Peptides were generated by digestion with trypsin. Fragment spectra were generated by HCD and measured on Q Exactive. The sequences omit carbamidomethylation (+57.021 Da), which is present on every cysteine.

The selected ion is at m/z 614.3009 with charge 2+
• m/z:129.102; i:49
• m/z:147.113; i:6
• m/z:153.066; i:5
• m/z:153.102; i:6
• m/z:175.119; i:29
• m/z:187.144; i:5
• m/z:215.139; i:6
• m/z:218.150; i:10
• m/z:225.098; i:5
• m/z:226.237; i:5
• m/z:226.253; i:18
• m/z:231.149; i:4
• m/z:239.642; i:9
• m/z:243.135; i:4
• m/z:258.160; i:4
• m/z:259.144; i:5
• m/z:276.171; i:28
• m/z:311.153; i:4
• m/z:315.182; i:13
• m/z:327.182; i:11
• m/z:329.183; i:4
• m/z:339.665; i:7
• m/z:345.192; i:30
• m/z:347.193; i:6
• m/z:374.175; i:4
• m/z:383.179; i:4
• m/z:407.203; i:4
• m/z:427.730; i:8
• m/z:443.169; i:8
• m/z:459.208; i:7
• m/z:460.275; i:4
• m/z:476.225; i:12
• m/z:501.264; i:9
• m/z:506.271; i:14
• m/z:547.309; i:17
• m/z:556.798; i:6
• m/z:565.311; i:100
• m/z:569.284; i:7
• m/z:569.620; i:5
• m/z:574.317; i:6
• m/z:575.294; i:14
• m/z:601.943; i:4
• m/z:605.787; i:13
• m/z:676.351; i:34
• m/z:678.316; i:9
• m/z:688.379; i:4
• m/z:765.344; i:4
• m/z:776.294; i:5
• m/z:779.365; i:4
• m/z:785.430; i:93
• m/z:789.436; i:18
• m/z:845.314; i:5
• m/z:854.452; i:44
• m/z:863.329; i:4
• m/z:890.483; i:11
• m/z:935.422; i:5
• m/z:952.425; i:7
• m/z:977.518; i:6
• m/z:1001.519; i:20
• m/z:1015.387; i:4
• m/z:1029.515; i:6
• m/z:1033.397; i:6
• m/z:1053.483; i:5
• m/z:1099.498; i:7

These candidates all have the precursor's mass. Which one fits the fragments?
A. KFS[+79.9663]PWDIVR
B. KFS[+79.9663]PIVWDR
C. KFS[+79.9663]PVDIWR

B fits best. Matched b and y ions per candidate: 8 for A, 10 for B and 8 for C.

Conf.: 99%
Peak identities:
* 175.12 = y1
* 258.16 = b2-H2O
* 259.14 = b2-NH3
* 276.17 = b2
* 345.19 = b3-H3PO4
* 427.73 = y7-H3PO4 2+
* 443.17 = b3
* 476.23 = y3
* 501.26 = y8-H3PO4 2+
* 565.31 = parent-H3PO4 2+
* 575.29 = y4
* 605.79 = parent-NH3 2+
* 688.38 = y5
* 785.43 = y6
* 854.45 = y7-H3PO4
* 952.43 = y7
* 1001.52 = y8-H3PO4
* 1053.48 = b8
* 1099.50 = y8